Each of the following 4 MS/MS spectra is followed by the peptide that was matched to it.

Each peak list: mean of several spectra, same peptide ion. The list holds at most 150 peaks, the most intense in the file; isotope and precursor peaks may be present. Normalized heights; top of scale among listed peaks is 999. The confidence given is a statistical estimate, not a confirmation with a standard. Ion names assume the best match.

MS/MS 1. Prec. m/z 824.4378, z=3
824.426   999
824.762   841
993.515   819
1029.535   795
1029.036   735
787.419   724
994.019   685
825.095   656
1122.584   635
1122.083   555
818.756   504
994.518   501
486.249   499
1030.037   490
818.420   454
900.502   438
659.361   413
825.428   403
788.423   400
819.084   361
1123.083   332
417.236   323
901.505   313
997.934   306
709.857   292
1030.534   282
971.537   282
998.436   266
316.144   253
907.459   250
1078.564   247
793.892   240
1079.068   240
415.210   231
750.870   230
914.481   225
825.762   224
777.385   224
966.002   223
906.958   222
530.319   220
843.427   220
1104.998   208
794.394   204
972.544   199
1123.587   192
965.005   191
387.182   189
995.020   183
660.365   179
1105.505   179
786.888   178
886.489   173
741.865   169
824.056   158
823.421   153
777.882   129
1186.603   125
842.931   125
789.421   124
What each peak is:
316.144,b3
387.182,internal ESVA
415.210,b4
417.236,y3
486.249,b5
530.319,y4
659.361,y5
660.365,y5 13C
741.865,b15-H2O^2
750.870,b15^2
777.385,b16-H2O^2
777.882,b16-H2O^2 13C
787.419,y6
788.423,y6 13C
789.421,y6 13C2
793.892,y14^2
794.394,y14^2 13C
818.420,prec-H2O^3
818.756,prec-H2O^3 13C
819.084,prec-H2O^3 13C2
824.426,prec^3
824.762,prec^3 13C
825.095,prec^3 13C2
825.428,prec^3 13C3
842.931,b17^2
843.427,b17^2 13C
900.502,y7
901.505,y7 13C
906.958,b18^2
907.459,b18^2 13C
914.481,y16^2
965.005,y17^2
971.537,y8
972.544,y8 13C
993.515,y18^2
994.019,y18^2 13C
994.518,y18^2 13C2
995.020,y18^2 13C3
1029.036,y19^2
1029.535,y19^2 13C
1030.037,y19^2 13C2
1030.534,y19^2 13C3
1078.564,y20^2
1079.068,y20^2 13C
1122.083,y21^2
1122.584,y21^2 13C
1123.083,y21^2 13C2
1123.587,y21^2 13C3
1186.603,y22^2
Sequence: VESVAGTLKPSQSDTALQEILER
Assignment confidence: 0.99
Competing matches: none found

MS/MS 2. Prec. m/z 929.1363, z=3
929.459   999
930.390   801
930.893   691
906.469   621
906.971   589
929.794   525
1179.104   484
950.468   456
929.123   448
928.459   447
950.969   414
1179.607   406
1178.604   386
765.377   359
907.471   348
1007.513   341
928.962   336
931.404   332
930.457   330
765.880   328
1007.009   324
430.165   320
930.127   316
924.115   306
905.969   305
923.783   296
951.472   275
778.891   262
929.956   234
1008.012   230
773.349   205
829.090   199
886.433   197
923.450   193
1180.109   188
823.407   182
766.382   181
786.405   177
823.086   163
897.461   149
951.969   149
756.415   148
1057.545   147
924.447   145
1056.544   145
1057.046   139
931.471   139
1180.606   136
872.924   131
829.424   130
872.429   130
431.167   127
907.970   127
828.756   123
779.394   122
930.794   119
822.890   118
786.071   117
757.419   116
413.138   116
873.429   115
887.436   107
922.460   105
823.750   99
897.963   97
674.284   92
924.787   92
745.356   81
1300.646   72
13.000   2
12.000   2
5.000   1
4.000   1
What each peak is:
413.138,b3-NH3
430.165,b3
431.167,b3 13C
674.284,b5
745.356,a6
756.415,y8
757.419,y8 13C
765.377,y15^2
765.880,y15^2 13C
766.382,y15^2 13C2
773.349,b6
786.071,y23^3
786.405,y23^3 13C
822.890,y16^2
828.756,y24^3
829.090,y24^3 13C
829.424,y24^3 13C2
872.429,y17^2
872.924,y17^2 13C
873.429,y17^2 13C2
886.433,b7
887.436,b7 13C
923.450,prec-NH3^3
923.783,prec-NH3^3 13C
924.115,prec-NH3^3 13C2
924.447,prec-NH3^3 13C3
929.123,prec^3
929.459,prec^3 13C
929.794,prec^3 13C2
930.127,prec^3 13C3
950.468,y19^2
950.969,y19^2 13C
951.472,y19^2 13C2
951.969,y19^2 13C3
1007.009,y20^2
1007.513,y20^2 13C
1008.012,y20^2 13C2
1056.544,y21^2
1057.046,y21^2 13C
1057.545,y21^2 13C2
1178.604,y23^2
1179.104,y23^2 13C
1179.607,y23^2 13C2
1180.109,y23^2 13C3
Sequence: WDQPFVLGVVDPHDSLSHPAGVADVK
Assignment confidence: 0.90
Competing matches: none found

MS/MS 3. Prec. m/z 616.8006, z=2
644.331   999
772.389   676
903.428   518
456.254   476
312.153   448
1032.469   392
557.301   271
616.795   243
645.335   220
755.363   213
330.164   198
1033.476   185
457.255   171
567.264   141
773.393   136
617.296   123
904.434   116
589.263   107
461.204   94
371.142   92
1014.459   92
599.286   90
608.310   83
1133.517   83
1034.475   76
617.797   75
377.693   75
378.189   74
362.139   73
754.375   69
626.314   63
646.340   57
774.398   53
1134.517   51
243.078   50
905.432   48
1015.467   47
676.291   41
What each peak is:
312.153,b3-H2O
330.164,b3
362.139,internal TEM
377.693,y7-H2O^2
378.189,y7-NH3^2
456.254,y4
457.255,y4 13C
461.204,b4
557.301,y5
567.264,y10^2
589.263,b5
616.795,prec^2
617.296,prec^2 13C
617.797,prec^2 13C2
644.331,y6
645.335,y6 13C
646.340,y6 13C2
676.291,b6
754.375,y7-H2O
755.363,y7-NH3
772.389,y7
773.393,y7 13C
774.398,y7 13C2
903.428,y8
904.434,y8 13C
905.432,y8 13C2
1014.459,y9-H2O
1015.467,y9-H2O 13C
1032.469,y9
1033.476,y9 13C
1034.475,y9 13C2
1133.517,y10
1134.517,y10 13C
Sequence: VTEMQSTPRPS
Assignment confidence: 0.99
Competing matches: none found

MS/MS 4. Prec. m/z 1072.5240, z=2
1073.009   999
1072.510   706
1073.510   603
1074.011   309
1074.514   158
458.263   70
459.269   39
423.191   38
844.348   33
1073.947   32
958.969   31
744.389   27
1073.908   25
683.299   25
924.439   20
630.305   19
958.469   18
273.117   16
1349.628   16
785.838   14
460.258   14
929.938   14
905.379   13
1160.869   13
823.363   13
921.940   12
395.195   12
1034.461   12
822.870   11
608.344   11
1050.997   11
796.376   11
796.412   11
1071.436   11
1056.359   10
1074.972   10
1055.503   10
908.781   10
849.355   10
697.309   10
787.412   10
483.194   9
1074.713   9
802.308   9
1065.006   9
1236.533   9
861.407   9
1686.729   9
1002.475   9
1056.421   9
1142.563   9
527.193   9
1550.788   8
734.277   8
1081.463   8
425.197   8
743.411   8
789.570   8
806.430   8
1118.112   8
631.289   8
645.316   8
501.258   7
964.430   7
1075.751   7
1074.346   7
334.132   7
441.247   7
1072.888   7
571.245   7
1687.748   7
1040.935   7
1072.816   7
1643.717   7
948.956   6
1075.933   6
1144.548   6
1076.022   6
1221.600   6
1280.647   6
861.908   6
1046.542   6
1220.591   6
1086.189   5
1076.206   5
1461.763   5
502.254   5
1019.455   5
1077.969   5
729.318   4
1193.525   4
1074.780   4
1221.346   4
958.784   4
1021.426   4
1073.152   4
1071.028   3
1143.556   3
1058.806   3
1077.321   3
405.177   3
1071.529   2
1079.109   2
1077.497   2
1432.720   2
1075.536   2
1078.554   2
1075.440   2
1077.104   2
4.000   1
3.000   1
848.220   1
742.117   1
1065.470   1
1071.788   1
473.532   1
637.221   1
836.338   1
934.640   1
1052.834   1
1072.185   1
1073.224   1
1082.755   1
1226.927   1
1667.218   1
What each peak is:
395.195,a4
405.177,b4-H2O
423.191,b4
441.247,y4-NH3
458.263,y4
459.269,y4 13C
502.254,b5-H2O
630.305,y6
683.299,b6
743.411,y7
796.412,b7
861.407,y16^2
861.908,y16^2 13C
924.439,b8
929.938,y17^2
958.469,y18^2
958.969,y18^2 13C
1002.475,y10
1055.503,y11-H2O
1072.510,prec^2
1073.009,prec^2 13C
1073.510,prec^2 13C2
1074.011,prec^2 13C3
1142.563,b10
1143.556,b10 13C
1220.591,y12
1221.600,y12 13C
1461.763,y14
1686.729,b16
1687.748,b16 13C
Sequence: VEGHPYLQFASGDIGDPSVR
Assignment confidence: 0.99
Competing matches: none found

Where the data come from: The biological material was derived from Zea mays. The data were collected using CID fragmentation.